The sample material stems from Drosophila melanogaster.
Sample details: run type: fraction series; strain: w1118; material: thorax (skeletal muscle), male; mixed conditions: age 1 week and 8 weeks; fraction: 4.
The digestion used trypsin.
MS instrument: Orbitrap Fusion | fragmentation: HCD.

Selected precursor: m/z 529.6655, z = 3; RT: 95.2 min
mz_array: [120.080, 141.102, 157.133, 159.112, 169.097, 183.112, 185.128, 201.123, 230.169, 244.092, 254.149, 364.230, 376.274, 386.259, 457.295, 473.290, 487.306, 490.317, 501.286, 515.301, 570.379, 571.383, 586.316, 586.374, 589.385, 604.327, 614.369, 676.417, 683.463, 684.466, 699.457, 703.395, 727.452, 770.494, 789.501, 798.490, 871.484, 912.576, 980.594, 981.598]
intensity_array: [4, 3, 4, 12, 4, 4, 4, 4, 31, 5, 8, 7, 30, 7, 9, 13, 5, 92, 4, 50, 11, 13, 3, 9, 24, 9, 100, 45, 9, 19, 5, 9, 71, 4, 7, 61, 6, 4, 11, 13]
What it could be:
1) [+229.1629]-GVEVLALSVNK[+229.1629] (confident)
PTMs: a TMT 6/10/11-plex tag on the N-terminus and a TMT 6/10/11-plex tag on K11
Matched intensity: 81%
Bond coverage: 9 of 10
Stretches of unproven order: G1-V2
Ions assigned:
157.133 → int. LA-CO
183.112 → int. LS-H2O
185.128 → int. LA
201.123 → int. LS
230.169 → tag ion
376.274 → y1
386.259 → b2
473.290 → y2-NH3
487.306 → a3
490.317 → y2
515.301 → b3
586.374 → a4
589.385 → y3
614.369 → b4
676.417 → y4
699.457 → a5
727.452 → b5
770.494 → a6
789.501 → y5
798.490 → b6
980.594 → b8-H2O
981.598 → b8-H2O M+1